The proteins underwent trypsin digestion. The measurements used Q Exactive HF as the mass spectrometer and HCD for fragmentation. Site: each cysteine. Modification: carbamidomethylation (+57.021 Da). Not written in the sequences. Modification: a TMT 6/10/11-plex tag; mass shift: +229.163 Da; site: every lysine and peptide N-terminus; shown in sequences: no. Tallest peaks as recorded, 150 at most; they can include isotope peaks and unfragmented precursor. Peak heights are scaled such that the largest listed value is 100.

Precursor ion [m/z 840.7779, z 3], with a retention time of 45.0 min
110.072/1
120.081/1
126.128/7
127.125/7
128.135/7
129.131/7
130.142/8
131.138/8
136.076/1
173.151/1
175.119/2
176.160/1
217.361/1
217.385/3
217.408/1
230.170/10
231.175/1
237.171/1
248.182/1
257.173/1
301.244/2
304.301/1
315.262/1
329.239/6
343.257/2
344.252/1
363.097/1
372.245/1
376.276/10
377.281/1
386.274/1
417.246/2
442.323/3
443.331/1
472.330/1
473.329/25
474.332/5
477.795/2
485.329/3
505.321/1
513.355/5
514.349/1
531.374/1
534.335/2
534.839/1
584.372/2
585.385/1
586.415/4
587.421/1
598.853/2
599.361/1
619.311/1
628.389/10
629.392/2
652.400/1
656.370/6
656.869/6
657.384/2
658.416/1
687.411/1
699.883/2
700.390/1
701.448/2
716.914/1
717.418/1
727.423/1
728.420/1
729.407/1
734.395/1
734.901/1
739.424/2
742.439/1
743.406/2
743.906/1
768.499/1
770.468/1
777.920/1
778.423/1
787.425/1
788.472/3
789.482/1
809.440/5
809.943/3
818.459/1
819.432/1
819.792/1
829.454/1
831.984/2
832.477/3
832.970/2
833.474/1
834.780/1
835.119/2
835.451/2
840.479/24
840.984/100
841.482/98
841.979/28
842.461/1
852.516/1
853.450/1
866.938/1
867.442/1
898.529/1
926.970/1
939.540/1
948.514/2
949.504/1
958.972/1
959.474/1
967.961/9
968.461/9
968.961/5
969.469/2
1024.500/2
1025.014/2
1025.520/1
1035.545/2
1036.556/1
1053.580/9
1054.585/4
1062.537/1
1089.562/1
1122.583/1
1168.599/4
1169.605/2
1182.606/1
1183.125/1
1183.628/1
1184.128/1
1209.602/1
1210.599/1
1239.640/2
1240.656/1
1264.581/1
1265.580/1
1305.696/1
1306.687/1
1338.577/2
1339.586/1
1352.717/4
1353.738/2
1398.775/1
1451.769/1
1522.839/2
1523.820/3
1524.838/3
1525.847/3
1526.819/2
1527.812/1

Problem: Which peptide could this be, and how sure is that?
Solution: {"RPTLAWLEDSSSCSDIPK": "almost certain"}

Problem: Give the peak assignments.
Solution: 126.128 = tag reporter, 127.125 = tag reporter, 128.135 = tag reporter, 129.131 = tag reporter, 130.142 = tag reporter, 131.138 = tag reporter, 230.170 = whole tag, 231.175 = whole tag isotope, 237.171 = y2++, 363.097 = internal-CSD, 376.276 = y1, 377.281 = y1 isotope, 386.274 = b1, 473.329 = y2, 474.332 = y2 isotope, 477.795 = b6++, 534.335 = b7++, 534.839 = b7++ isotope, 584.372 = b3, 586.415 = y3, 587.421 = y3 isotope, 598.853 = b8++, 599.361 = b8++ isotope, 656.370 = b9++, 656.869 = b9++ isotope, 699.883 = b10++, 700.390 = b10++ isotope, 701.448 = y4, 734.395 = b11-H2O++, 734.901 = b11-NH3++, 743.406 = b11++, 743.906 = b11++ isotope, 768.499 = b5, 770.468 = y5-H2O, 777.920 = b12-H2O++, 778.423 = b12-H2O++ isotope, 788.472 = y5, 789.482 = y5 isotope, 834.780 = precursor-H2O+++, 835.119 = precursor-H2O+++ isotope, 835.451 = precursor-H2O+++ 2nd isotope, 866.938 = b13++, 867.442 = b13++ isotope, 948.514 = y6, 958.972 = b15-H2O++, 959.474 = b15-H2O++ isotope, 967.961 = b15++, 968.461 = b15++ isotope, 968.961 = b15++ 2nd isotope, 969.469 = b15++ 3rd isotope, 1024.500 = b16++, 1035.545 = y7, 1036.556 = y7 isotope, 1122.583 = y8, 1209.602 = y9, 1210.599 = y9 isotope, 1398.775 = b10

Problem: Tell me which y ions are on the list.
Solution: y1, y2, y3, y4, y5, y6, y7, y8 and y9.

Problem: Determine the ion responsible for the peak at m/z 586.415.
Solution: m/z 586.415 is assigned as y3, that is, the last 3 residues (IPK), charge 1+.

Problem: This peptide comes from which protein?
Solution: Dual E2 ubiquitin-conjugating enzyme/E3 ubiquitin-protein ligase BIRC6 (Birc6, A0A0G2JZ53), residues 511 to 528.